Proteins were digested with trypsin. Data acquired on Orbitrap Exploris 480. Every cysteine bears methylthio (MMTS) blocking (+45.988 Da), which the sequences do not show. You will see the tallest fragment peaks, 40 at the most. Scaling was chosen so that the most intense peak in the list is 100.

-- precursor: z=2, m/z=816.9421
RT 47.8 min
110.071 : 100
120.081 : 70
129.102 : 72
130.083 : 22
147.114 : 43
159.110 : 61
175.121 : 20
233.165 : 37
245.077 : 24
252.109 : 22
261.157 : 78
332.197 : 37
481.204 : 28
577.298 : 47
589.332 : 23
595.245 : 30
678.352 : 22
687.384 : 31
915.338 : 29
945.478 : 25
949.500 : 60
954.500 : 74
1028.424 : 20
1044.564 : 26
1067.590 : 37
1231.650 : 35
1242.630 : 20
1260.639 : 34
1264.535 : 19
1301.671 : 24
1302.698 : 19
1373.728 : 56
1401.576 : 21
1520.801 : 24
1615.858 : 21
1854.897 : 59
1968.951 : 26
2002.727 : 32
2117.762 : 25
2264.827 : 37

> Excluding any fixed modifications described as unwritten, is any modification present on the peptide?
No modification to report.

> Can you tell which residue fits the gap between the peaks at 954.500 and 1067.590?
The gap amounts to 113.090; the matching residue is leucine or isoleucine (L/I) at residue mass 113.084.

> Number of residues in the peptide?
14 residues in total.

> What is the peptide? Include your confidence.
1) LFAAYLHEVSQINK: 99%

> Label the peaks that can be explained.
* 147.114 = y1
* 589.332 = y5
* 954.500 = y8
* 1067.590 = y9
* 1301.671 = y11
* 261.157 = b2
* 332.197 = b3
* 945.478 = b8
* 1044.564 = b9
* 129.102 = y1-H2O
* 1242.630 = b11-NH3
* 678.352 = b12-NH3++
* 233.165 = a2
* 110.071 = imm H
* 120.081 = imm F

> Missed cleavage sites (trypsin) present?
None were missed.

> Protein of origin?
Cytosolic non-specific dipeptidase (EOD39_5334, A0A444UEK5, Acipenser ruthenus), residues 1291 to 1304 (not unique: other genes encoding it, 1).

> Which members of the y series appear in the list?
y1, y5, y8, y9 and y11.